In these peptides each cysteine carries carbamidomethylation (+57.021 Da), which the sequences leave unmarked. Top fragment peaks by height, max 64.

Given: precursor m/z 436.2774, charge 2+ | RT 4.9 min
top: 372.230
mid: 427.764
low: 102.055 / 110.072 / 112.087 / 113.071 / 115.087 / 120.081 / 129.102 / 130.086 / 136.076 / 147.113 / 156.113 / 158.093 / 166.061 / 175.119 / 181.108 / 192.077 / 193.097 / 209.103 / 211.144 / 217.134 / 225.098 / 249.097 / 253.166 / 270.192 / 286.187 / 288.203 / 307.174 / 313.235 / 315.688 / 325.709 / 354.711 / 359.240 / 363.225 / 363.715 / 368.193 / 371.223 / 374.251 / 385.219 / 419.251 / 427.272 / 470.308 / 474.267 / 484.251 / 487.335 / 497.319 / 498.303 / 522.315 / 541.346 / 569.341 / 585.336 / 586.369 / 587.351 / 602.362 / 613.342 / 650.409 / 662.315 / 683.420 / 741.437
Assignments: 147.113 is y1+, 374.251 is y3+, 487.335 is y4+, 602.362 is y5+, 270.192 is b2+, 385.219 is b3+, 498.303 is b4+, 569.341 is b5+, 363.225 is b6++, 129.102 is y1-H2O+, 130.086 is y1-NH3+, 286.187 is y2-NH3+, 470.308 is y4-NH3+, 585.336 is y5-NH3+, 741.437 is y6-NH3+, 371.223 is y6-NH3++, 253.166 is b2-NH3+, 368.193 is b3-NH3+, 354.711 is b6-NH3++, 541.346 is a5+, 427.272 is precursor-H2O++, 427.764 is precursor-NH3++, 112.087 is R-NH3 immonium
Call: LRDIARK, probability 95%
Mass error: +0.4 ppm | Backbone bonds with an ion: 5 of 6 | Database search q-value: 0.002 | Order not fixed by the main ion series: L1-R2

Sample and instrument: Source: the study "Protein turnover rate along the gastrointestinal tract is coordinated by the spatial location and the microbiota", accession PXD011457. Source organism: Mus musculus. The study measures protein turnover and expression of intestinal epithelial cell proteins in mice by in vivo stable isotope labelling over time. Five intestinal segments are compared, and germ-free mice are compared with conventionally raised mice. Sample conditions: treatment: germ-free. The digestion used trypsin. Ions fragmented via HCD.